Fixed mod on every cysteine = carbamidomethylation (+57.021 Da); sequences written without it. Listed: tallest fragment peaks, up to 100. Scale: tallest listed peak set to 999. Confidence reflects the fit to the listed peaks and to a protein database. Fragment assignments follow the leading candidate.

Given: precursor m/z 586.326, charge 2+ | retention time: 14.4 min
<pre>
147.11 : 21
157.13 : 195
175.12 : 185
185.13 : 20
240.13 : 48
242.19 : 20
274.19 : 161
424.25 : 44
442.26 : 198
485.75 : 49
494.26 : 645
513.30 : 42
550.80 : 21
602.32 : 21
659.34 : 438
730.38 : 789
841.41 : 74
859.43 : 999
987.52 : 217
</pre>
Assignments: y1 +R (175.12), y2 +V (274.19), y5 +AQE (602.32), y6 +G (659.34), y7 +A (730.38), y8 +E (859.43), y9 +K (987.52), y9²⁺ (494.26), y10²⁺ +L (550.80), b2 +AL (185.13), b4 +KE (442.26), b5 +A (513.30), y8-H2O (841.41), y9-NH3²⁺ (485.75), b4-H2O (424.25), a2 (157.13), int. LK (242.19)
Ranking:
1. ALKEAGAQEVR | near certain, 99%
Modifications: none
Molecular formula: C49H86N16O17
Monoisotopic mass: 1170.6357 Da
Matched intensity: 98%
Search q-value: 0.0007
Observed mass: 1170.637 Da

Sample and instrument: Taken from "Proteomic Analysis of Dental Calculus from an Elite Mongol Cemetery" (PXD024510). Shotgun palaeoproteomics of ancient human dental calculus from Mongol-era elite individuals in permafrost burials was used to detect dietary proteins, especially milk proteins from yak, horse, cattle and sheep/goat. Calculus from 11 adult individuals was analysed, one run per individual, with no experimental groups. Dental calculus demineralised and proteins extracted by SP3 modified for calculus, trypsin digestion; nanoLC on C18 HSS T3 column, Q Exactive or Q Exactive HF, data-dependent top-12 HCD. Sample details: organism: Homo sapiens; material: dental calculus (archaeological); extract: SP3 protein extraction, trypsin digest. The enzyme used for digestion was trypsin.